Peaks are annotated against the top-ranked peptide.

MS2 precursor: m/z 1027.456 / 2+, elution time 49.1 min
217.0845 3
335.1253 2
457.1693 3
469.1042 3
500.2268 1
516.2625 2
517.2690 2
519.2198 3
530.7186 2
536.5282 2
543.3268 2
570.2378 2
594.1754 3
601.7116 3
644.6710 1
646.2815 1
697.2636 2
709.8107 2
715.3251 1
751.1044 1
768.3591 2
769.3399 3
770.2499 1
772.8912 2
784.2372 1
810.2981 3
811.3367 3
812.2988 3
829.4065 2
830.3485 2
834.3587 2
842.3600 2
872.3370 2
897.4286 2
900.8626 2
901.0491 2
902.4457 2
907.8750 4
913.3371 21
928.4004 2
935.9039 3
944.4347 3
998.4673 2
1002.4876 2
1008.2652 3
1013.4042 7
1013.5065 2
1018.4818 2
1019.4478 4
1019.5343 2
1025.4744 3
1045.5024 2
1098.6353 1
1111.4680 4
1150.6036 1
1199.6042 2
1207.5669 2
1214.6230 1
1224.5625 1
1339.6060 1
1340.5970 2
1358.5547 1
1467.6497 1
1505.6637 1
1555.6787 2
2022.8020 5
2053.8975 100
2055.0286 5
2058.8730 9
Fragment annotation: 500.2268 b4 | 519.2198 y4-H2O | 570.2378 b5-NH3 | 697.2636 y5 | 715.3251 b7 | 769.3399 y14-NH3(2+) | 812.2988 y6 | 830.3485 b8 | 842.3600 y15(2+) | 913.3371 y7 | 1025.4744 b10-NH3 | 1111.4680 y9 | 1224.5625 y10 | 1339.6060 y11 | 1340.5970 b13-NH3 | 1467.6497 y13 | 2053.8975 p
Putative IDs:
* QIEESGADLVVTDC[+57.0215]ETC[+57.0215]K | secure
Calculated mass: 2052.8980 Da
Share of listed intensity explained: 54%
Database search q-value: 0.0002
Protein match: Anaerobic glycerol-3-phosphate dehydrogenase subunit C (glpC, P0A997)
Protein's organism: Escherichia coli
Measured neutral mass: 2052.897 Da

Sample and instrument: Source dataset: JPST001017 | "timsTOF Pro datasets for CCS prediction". The sample was obtained from Escherichia coli. Experimental condition: run type: fraction series; extract: tryptic digest, SCX StageTip fractionation; fraction: SCX fraction 2. Cleaved with trypsin. Tandem mass spectra were obtained on timsTOF Pro.